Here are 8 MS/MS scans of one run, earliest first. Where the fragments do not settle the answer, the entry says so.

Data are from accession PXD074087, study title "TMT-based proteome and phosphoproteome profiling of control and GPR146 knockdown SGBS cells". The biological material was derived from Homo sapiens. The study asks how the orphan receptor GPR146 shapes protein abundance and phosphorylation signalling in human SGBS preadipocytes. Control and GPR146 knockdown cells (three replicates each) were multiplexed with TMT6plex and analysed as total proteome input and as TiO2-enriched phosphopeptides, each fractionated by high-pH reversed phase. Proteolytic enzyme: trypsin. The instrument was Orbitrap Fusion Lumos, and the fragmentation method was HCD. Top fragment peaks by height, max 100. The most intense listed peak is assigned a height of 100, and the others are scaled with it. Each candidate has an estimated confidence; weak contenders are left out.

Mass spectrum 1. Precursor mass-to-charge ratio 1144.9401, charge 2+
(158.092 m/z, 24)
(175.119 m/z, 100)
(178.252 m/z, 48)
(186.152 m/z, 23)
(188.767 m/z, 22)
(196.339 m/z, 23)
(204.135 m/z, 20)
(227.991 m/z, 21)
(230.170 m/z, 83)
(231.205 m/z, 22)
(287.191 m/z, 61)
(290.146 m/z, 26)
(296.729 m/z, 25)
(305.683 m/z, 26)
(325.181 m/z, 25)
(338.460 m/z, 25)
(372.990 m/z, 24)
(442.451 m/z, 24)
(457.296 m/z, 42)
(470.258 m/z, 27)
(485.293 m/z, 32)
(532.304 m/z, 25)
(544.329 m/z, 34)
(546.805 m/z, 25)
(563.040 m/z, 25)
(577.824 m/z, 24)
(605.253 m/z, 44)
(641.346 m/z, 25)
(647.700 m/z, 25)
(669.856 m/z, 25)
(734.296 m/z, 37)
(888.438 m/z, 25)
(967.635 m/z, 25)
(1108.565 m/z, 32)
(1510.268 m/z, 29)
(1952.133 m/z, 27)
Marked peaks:
m/z 175.12: y1 +R
m/z 290.15: y2 +D
m/z 605.25: y5 +GEE
m/z 734.30: y6 +E
m/z 287.19: b1 +[+229.1629]-G
m/z 485.29: b3 +PT
m/z 158.09: y1-NH3
m/z 641.35: b5-H3PO4
m/z 457.30: a3
m/z 230.17: intact tag
Candidates:
* [+229.1629]-GPTSS[+79.9663]PC[+57.0215]EEEGDEGEEDR (confidence 0.55)
* [+229.1629]-GPTS[+79.9663]SPC[+57.0215]EEEGDEGEEDR (confidence 0.30)
Too few site-determining ions to place the modification firmly.
Precursor neutral mass: 2287.866 Da

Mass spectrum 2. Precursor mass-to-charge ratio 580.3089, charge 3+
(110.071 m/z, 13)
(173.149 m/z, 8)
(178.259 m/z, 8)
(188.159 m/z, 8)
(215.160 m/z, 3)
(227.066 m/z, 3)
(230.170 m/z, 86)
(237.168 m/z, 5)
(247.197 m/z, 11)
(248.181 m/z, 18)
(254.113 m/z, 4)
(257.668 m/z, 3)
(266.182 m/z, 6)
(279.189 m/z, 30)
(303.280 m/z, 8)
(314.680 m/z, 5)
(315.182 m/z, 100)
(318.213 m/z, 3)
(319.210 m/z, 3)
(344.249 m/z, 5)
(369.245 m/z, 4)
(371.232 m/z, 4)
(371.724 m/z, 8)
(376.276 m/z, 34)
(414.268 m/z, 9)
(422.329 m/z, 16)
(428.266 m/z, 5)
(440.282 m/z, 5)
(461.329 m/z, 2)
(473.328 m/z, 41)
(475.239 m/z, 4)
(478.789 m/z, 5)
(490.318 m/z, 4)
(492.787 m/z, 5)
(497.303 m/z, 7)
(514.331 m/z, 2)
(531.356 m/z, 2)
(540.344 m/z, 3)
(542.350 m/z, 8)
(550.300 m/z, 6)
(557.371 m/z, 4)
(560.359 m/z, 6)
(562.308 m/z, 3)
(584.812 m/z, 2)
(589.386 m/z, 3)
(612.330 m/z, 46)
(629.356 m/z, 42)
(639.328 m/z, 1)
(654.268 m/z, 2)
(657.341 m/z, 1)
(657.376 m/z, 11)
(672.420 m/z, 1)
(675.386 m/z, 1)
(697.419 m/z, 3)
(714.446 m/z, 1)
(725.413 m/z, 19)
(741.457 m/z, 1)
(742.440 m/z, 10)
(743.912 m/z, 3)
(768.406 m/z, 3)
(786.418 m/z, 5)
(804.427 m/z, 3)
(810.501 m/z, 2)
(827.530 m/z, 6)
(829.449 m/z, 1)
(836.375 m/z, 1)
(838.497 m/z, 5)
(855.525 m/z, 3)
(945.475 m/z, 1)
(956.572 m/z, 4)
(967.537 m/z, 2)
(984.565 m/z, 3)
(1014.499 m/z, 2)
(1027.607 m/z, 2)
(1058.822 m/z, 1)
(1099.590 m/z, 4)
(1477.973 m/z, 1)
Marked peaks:
m/z 376.28: y1 +K[+229.1629]
m/z 473.33: y2 +P
m/z 237.17: y2++
m/z 514.33: b3 +[+229.1629]-RAG
m/z 257.67: b3++
m/z 629.36: b4 +D
m/z 315.18: b4++
m/z 742.44: b5 +L
m/z 371.72: b5++
m/z 855.53: b6 +L
m/z 428.27: b6++
m/z 984.57: b7 +E
m/z 492.79: b7++
m/z 1099.59: b8 +D
m/z 550.30: b8++
m/z 542.35: y3-H3PO4
m/z 657.38: y4-H3PO4
m/z 786.42: y5-H3PO4
m/z 440.28: b2-NH3
m/z 497.30: b3-NH3
m/z 612.33: b4-NH3
m/z 725.41: b5-NH3
m/z 838.50: b6-NH3
m/z 967.54: b7-NH3
m/z 584.81: b9-H3PO4++
m/z 714.45: a5
m/z 827.53: a6
m/z 956.57: a7
m/z 230.17: intact tag
Candidates:
* [+229.1629]-RAGDLLEDS[+79.9663]PK[+229.1629] (confidence 0.99)
Precursor error: -1.1 ppm | Bonds covered: 8 of 10 | Precursor neutral mass: 1737.905 Da

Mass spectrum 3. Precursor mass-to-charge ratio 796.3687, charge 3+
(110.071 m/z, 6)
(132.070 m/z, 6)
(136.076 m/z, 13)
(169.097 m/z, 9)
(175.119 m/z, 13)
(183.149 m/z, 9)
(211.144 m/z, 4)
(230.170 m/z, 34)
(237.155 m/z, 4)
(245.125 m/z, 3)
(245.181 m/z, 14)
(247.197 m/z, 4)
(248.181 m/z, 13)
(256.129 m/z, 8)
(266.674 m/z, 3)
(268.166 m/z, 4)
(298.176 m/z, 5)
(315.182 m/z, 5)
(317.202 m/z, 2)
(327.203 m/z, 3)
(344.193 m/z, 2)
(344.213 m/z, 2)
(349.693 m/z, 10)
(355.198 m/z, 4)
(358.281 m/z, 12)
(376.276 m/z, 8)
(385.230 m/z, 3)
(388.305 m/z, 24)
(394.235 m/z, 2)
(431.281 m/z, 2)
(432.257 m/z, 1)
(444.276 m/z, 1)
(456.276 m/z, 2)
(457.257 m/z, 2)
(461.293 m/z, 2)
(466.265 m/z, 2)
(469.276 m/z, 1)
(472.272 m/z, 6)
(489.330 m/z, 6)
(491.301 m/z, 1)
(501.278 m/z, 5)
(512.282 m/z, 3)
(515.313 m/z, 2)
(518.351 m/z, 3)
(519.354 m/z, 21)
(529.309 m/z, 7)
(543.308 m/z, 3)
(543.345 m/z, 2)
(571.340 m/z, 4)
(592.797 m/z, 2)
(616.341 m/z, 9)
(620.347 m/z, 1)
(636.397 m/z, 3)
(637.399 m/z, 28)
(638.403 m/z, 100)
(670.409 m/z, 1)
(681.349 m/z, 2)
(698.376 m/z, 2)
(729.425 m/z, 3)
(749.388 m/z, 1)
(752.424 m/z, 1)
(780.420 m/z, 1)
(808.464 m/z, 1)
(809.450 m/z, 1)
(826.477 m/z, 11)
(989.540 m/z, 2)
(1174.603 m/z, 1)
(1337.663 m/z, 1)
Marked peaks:
m/z 175.12: y1 +R
m/z 432.26: y4 +AVS
m/z 529.31: y5 +P
m/z 616.34: y6 +S
m/z 729.43: y7 +I
m/z 826.48: y8 +P
m/z 989.54: y9 +Y
m/z 1337.66: y13
m/z 317.20: b1 +[+229.1629]-S
m/z 237.16: b2++ +R
m/z 245.13: y2-NH3
m/z 344.19: y3-NH3
m/z 512.28: y5-NH3
m/z 808.46: y8-H2O
m/z 809.45: y8-NH3
m/z 456.28: b2-NH3
m/z 543.31: b3-NH3
m/z 315.18: b4-H3PO4++
m/z 136.08: imm. Y
m/z 230.17: intact tag
Candidates:
* [+229.1629]-SRSS[+79.9663]S[+79.9663]VGSSSSYPISPAVSR (confidence 0.30)
* [+229.1629]-SRSS[+79.9663]SVGSSSS[+79.9663]YPISPAVSR (confidence 0.10)
* [+229.1629]-SRS[+79.9663]SS[+79.9663]VGSSSSYPISPAVSR (confidence 0.10)
* [+229.1629]-SRSS[+79.9663]SVGS[+79.9663]SSSYPISPAVSR (confidence 0.10)
* something unlisted (confidence 0.40)
Too few site-determining ions to place the modification firmly.
Precursor neutral mass: 2386.084 Da

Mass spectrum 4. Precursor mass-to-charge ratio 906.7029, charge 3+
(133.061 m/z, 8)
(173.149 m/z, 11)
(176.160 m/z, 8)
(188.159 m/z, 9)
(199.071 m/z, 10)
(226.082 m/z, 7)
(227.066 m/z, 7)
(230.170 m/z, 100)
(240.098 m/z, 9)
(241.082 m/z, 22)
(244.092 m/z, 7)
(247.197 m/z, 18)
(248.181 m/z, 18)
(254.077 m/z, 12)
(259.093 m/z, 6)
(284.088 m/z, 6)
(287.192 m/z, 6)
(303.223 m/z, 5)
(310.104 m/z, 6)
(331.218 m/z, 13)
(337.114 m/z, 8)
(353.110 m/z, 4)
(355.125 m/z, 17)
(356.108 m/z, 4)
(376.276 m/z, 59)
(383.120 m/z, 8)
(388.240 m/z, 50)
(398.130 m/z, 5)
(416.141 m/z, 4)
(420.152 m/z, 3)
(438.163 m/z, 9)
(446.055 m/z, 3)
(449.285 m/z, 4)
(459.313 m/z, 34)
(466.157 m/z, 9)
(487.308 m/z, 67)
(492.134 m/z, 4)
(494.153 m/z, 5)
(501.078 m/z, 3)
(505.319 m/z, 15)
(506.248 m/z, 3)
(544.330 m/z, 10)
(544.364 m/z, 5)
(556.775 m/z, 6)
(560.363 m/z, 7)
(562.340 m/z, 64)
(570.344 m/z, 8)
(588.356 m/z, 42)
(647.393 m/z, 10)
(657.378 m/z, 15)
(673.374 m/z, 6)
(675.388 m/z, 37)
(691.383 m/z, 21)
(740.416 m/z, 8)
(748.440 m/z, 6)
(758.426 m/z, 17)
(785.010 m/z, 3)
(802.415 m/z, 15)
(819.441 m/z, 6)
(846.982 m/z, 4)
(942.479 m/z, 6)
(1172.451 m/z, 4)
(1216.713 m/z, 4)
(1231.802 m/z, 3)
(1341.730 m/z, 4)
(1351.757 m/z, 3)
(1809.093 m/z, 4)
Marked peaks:
m/z 376.28: y1 +K[+229.1629]
m/z 505.32: y2 +E
m/z 562.34: y3 +G
m/z 691.38: y4 +E
m/z 819.44: y5 +Q
m/z 331.22: b1 +[+229.1629]-T
m/z 388.24: b2 +G
m/z 487.31: b3 +V
m/z 588.36: b4 +T
m/z 675.39: b5 +S
m/z 544.33: y3-H2O
m/z 673.37: y4-H2O
m/z 802.42: y5-NH3
m/z 570.34: b4-H2O
m/z 657.38: b5-H2O
m/z 758.43: b6-H2O
m/z 303.22: a1
m/z 459.31: a3
m/z 560.36: a4
m/z 647.39: a5
m/z 241.08: int. EE-H2O
m/z 244.09: int. DQ
m/z 259.09: int. EE
m/z 416.14: int. GDDQ
m/z 230.17: intact tag
Candidates:
* [+229.1629]-TGVTSTS[+79.9663]DS[+79.9663]EEEGDDQEGEK[+229.1629] (confidence 0.45)
* [+229.1629]-TGVTST[+79.9663]SDS[+79.9663]EEEGDDQEGEK[+229.1629] (confidence 0.25)
* [+229.1629]-TGVTST[+79.9663]S[+79.9663]DSEEEGDDQEGEK[+229.1629] (confidence 0.20)
Too few site-determining ions to place the modification firmly.
Precursor neutral mass: 2717.087 Da

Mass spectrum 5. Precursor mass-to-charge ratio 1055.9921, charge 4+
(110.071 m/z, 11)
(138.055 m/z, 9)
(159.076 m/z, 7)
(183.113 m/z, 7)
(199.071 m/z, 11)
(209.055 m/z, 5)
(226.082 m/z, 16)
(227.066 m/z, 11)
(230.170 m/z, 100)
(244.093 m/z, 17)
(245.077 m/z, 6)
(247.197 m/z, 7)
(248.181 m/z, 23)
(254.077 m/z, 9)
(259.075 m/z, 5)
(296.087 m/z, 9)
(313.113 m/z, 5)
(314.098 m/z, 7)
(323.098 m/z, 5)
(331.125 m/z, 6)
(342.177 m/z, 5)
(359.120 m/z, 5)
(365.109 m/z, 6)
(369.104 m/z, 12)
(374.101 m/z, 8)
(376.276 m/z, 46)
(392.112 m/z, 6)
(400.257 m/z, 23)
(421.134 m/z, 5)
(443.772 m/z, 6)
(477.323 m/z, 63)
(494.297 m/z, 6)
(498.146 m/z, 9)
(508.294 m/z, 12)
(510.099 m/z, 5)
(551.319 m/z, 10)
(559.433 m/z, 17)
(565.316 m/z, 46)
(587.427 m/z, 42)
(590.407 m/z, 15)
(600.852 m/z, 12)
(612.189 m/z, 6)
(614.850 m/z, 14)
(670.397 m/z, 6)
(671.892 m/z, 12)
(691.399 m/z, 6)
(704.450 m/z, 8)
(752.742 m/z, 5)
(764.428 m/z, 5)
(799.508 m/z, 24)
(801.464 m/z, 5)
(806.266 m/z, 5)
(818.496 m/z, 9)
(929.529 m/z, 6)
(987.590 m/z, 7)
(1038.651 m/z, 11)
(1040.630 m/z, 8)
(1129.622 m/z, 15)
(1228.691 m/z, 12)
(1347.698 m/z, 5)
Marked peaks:
m/z 376.28: y1 +K[+229.1629]
m/z 477.32: y2 +T
m/z 590.41: y3 +L
m/z 704.45: y4 +N
m/z 818.50: y5 +N
m/z 1347.70: y10
m/z 587.43: b1 +[+229.1629]-K[+229.1629]
m/z 799.51: b3 +PD
m/z 400.26: b3++
m/z 443.77: b4++ +S
m/z 508.29: b5++ +E
m/z 1129.62: b6 +N
m/z 565.32: b6++
m/z 1228.69: b7 +V
m/z 614.85: b7++
m/z 764.43: b10++ +LGE
m/z 801.46: y5-NH3
m/z 929.53: y6-NH3
m/z 559.43: a1
m/z 159.08: int. SA
m/z 226.08: int. EN-H2O
m/z 227.07: int. ED-H2O
m/z 244.09: int. EN
m/z 245.08: int. ED
m/z 313.11: int. SEN-H2O
m/z 331.13: int. SEN
m/z 342.18: int. NNL
m/z 359.12: int. DDQ
m/z 374.10: int. DM[+15.9949]E-H2O
m/z 392.11: int. DM[+15.9949]E
m/z 230.17: intact tag
Candidates:
* [+229.1629]-K[+229.1629]PDSENVLGEDES[+79.9663]SDDQDM[+15.9949]EVNESAQNNLTK[+229.1629] (confidence 0.40)
* [+229.1629]-K[+229.1629]PDSENVLGEDESS[+79.9663]DDQDM[+15.9949]EVNESAQNNLTK[+229.1629] (confidence 0.40)
* [+229.1629]-K[+229.1629]PDSENVLGEDESSDDQDM[+15.9949]EVNES[+79.9663]AQNNLTK[+229.1629] (confidence 0.05)
Too few site-determining ions to place the modification firmly.
Precursor neutral mass: 4219.939 Da

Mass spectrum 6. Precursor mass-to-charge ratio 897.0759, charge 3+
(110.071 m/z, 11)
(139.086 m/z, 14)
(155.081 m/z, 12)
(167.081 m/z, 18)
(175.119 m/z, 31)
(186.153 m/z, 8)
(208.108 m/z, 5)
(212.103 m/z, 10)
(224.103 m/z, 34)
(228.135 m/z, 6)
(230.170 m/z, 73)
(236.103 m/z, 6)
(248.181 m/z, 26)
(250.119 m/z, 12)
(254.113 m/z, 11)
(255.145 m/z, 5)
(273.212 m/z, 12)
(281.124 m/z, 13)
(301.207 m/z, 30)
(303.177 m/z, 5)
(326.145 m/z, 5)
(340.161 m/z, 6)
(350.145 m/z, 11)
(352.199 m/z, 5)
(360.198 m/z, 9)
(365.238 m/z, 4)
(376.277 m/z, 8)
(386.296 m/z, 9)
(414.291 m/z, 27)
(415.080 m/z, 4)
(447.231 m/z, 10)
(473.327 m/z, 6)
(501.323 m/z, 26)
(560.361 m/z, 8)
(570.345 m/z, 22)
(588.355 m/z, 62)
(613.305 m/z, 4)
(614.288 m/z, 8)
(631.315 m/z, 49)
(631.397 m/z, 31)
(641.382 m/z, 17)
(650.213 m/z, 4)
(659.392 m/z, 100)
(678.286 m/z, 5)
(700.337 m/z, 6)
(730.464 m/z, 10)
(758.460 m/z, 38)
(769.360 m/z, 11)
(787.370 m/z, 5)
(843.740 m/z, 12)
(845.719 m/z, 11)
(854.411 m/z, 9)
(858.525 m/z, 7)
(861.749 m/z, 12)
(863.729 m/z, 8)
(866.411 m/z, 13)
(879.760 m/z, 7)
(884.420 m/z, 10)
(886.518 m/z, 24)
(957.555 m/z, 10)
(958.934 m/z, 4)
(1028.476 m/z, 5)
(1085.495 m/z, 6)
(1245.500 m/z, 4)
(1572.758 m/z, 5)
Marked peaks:
m/z 175.12: y1 +R
m/z 303.18: y2 +Q
m/z 360.20: y3 +G
m/z 447.23: y4 +S
m/z 631.32: y6 +PS
m/z 301.21: b1 +[+229.1629]-A
m/z 414.29: b2 +L
m/z 501.32: b3 +S
m/z 588.36: b4 +S
m/z 659.39: b5 +A
m/z 758.46: b6 +V
m/z 886.52: b7 +Q
m/z 957.56: b8 +A
m/z 613.31: y6-H2O
m/z 614.29: y6-NH3
m/z 700.34: y7-H3PO4
m/z 787.37: y8-H3PO4
m/z 884.42: y9-H3PO4
m/z 1028.48: y11-H3PO4
m/z 1085.50: y12-H3PO4
m/z 570.35: b4-H2O
m/z 641.38: b5-H2O
m/z 273.21: a1
m/z 386.30: a2
m/z 473.33: a3
m/z 560.36: a4
m/z 631.40: a5
m/z 730.46: a6
m/z 858.53: a7
m/z 155.08: int. PG
m/z 212.10: int. PGG
m/z 228.14: int. VQ
m/z 230.17: intact tag
Candidates:
* [+229.1629]-ALSSAVQAS[+79.9663]PTSPGGSPSS[+79.9663]PSSGQR (confidence 0.65)
* [+229.1629]-ALSSAVQASPTS[+79.9663]PGGSPSS[+79.9663]PSSGQR (confidence 0.20)
Too few site-determining ions to place the modification firmly.
Precursor neutral mass: 2688.206 Da

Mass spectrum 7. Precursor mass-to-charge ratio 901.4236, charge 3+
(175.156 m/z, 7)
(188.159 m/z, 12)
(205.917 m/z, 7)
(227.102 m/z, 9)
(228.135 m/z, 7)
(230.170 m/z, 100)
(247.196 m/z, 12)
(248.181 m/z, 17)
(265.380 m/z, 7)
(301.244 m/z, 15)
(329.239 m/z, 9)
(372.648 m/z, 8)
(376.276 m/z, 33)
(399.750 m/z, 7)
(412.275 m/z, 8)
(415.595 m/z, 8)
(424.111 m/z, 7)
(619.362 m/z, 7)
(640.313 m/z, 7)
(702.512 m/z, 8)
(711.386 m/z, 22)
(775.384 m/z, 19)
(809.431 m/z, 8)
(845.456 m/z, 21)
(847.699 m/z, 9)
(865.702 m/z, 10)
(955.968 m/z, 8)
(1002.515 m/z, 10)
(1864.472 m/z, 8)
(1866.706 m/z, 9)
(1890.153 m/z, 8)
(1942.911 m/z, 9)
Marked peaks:
m/z 376.28: y1 +K[+229.1629]
m/z 619.36: y3 +NE
m/z 845.46: y5 +PE
m/z 329.24: b1 +[+229.1629]-V
m/z 775.38: b5
m/z 1002.52: b7 +LN
m/z 412.28: b2-CH4SO
m/z 711.39: b5-CH4SO
m/z 301.24: a1
m/z 230.17: intact tag
Candidates:
* [+229.1629]-VM[+15.9949]PSDLNLM[+15.9949]ADNS[+79.9663]QPENEK[+229.1629] (confidence 0.90)
Precursor error: +4.0 ppm | Bonds covered: 6 of 18 | Precursor neutral mass: 2701.249 Da

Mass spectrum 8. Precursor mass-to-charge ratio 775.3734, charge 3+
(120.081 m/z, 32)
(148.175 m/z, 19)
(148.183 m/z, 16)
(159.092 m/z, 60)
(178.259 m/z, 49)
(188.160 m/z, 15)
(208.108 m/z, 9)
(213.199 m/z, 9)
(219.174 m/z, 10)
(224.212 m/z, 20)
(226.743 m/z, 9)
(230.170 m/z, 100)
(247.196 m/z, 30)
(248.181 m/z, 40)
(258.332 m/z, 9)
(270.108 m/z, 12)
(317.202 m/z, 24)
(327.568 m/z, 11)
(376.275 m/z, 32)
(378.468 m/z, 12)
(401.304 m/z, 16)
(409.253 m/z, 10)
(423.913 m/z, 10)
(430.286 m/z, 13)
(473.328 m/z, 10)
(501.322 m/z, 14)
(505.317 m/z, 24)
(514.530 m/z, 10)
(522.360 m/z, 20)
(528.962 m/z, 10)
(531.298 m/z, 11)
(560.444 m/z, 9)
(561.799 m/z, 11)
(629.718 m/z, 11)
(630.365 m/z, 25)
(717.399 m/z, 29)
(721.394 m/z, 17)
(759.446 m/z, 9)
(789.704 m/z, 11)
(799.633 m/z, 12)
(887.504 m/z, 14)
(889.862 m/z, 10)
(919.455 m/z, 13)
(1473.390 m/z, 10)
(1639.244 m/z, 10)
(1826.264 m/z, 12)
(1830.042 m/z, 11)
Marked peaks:
m/z 376.28: y1 +K[+229.1629]
m/z 505.32: y2 +E
m/z 721.39: y4 +SE
m/z 317.20: b1 +[+229.1629]-S
m/z 430.29: b2 +L
m/z 501.32: b3 +A
m/z 630.37: b4 +E
m/z 717.40: b5 +S
m/z 887.50: b7 +GL
m/z 919.46: y6-H3PO4
m/z 473.33: a3
m/z 120.08: imm. F
m/z 159.09: imm. W
m/z 230.17: intact tag
Candidates:
* [+229.1629]-SLAESGLSWFS[+79.9663]ESEEK[+229.1629] (confidence 0.85)
* [+229.1629]-SLAESGLS[+79.9663]WFSESEEK[+229.1629] (confidence 0.10)
Too few site-determining ions to place the modification firmly.
Precursor error: -1.8 ppm | Bonds covered: 9 of 15 | Precursor neutral mass: 2323.098 Da